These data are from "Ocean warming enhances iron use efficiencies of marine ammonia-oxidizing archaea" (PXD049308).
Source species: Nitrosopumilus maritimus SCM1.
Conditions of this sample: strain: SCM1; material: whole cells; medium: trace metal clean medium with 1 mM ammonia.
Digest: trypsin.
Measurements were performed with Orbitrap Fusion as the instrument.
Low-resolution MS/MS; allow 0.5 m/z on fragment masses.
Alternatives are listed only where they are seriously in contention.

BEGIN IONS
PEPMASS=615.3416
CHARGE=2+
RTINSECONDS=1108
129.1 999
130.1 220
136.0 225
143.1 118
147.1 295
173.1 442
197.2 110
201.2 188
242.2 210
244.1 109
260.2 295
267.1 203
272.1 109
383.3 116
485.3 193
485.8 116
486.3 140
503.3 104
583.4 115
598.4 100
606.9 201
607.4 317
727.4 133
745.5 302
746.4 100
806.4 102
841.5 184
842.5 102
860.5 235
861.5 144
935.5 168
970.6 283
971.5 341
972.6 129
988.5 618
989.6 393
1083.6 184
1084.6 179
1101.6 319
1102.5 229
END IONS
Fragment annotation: 129.1 y1-18; 147.1 y1; 242.2 b2; 260.2 y2; 485.3 b4; 485.8 b8^2 or y8-18^2; 503.3 y4; 598.4 y5-18; 727.4 b6; 745.5 y6; 746.4 y6 iso1; 841.5 b7; 860.5 y7; 861.5 y7 iso1; 970.6 b8; 971.5 y8-17; 972.6 y8-17 iso1; 988.5 y8; 989.6 y8 iso1; 1083.6 b9; 1101.6 y9; 1102.5 y9 iso1
Assignment: KIQDELNELK - confident, 99%
Modifications: none
Formula: C53H92N14O19
Theoretical neutral mass: 1228.6663 Da
Error: +1.9 ppm
Share of listed intensity explained: 65%
Bonds covered: 8 of 9
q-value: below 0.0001
Source protein: Uncharacterized protein (Nmar_0580, A9A263)
Location: 20-29
Taxon: Nitrosopumilus maritimus
Order not shown by the fragments: E5-L6